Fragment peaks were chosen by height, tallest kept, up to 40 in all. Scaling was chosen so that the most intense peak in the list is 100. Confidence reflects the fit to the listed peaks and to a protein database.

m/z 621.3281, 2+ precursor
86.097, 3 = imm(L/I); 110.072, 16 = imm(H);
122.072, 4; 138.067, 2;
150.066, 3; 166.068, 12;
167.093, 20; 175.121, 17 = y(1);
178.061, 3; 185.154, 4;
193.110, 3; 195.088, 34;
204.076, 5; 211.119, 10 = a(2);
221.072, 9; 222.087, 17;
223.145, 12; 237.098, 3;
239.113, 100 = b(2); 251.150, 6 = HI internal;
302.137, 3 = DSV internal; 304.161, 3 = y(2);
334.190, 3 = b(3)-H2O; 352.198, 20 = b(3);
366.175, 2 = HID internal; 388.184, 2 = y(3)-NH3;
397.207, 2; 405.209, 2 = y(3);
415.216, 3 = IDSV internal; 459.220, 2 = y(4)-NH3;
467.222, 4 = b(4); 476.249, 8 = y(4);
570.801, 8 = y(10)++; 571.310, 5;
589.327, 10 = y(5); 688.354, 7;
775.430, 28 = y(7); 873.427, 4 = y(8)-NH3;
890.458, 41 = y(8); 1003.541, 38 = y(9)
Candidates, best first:
* THIDSVIATER [99%]
Formula: C52H88N16O19
Monoisotopic mass: 1240.6412 Da
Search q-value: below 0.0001
Protein match: Uncharacterized protein (SPD_0547, A0A0H2ZNC3)
Order not fixed by the main ion series: S5-V6

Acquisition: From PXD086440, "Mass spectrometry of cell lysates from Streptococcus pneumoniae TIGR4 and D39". Organisms in this study: Streptococcus pneumoniae TIGR4 and Streptococcus pneumoniae D39. Recorded for this sample: strain: TIGR4; genotype: wild type; material: cell lysate; extract: size-exclusion fractions 4-5, >10 kDa, SDS-PAGE band. Proteins were cut into peptides with trypsin. Instrument: Q Exactive HF.